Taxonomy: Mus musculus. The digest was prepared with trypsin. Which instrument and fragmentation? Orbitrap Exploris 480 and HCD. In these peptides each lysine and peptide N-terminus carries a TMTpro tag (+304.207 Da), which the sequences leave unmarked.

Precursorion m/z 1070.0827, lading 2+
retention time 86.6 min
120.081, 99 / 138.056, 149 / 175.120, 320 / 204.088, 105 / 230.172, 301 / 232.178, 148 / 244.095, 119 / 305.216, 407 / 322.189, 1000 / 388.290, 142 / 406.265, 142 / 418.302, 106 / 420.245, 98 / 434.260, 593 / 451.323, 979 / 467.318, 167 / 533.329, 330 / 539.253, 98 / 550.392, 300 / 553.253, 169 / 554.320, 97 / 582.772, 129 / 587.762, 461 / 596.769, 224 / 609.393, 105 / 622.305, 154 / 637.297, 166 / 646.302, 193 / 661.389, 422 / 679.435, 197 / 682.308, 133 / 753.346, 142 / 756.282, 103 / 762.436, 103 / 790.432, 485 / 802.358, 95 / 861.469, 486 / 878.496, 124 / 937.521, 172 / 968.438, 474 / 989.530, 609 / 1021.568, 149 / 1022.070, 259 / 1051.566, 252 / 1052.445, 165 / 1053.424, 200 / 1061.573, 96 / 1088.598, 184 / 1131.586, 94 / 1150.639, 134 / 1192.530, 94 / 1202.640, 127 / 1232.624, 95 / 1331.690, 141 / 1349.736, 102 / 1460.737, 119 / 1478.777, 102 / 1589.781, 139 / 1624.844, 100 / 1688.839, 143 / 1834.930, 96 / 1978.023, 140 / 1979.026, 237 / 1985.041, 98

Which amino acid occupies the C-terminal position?
Lysine, i.e. K.

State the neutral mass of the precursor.
2138.151 Da [(m/z − 1.00728) × 2].

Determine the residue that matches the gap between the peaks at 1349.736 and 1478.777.
Here the gap is 129.041, a match for glutamate (E) with its residue mass of 129.043.

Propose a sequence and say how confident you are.
* EVQEAQVNEEEVK (confident)

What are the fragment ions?
451.323 is y1 | 550.392 is y2 | 679.435 is y3 | 937.521 is y5 | 1051.566 is y6 | 1150.639 is y7 | 1349.736 is y9 | 1478.777 is y10 | 434.260 is b1 | 533.329 is b2 | 661.389 is b3 | 790.432 is b4 | 861.469 is b5 | 989.530 is b6 | 1088.598 is b7 | 1202.640 is b8 | 1331.690 is b9 | 1460.737 is b10 | 1589.781 is b11 | 1688.839 is b12 | 406.265 is a1 | 762.436 is a4 | 1061.573 is precursor-17(2+) | 244.095 is int. NE | 305.216 is intact tag

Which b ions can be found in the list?
b1, b2, b3, b4, b5, b6, b7, b8, b9, b10, b11 and b12.

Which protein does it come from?
Ras association domain-containing protein 8 (Rassf8, Q8CJ96), residues 280 to 292.

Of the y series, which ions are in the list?
y1, y2, y3, y5, y6, y7, y9 and y10.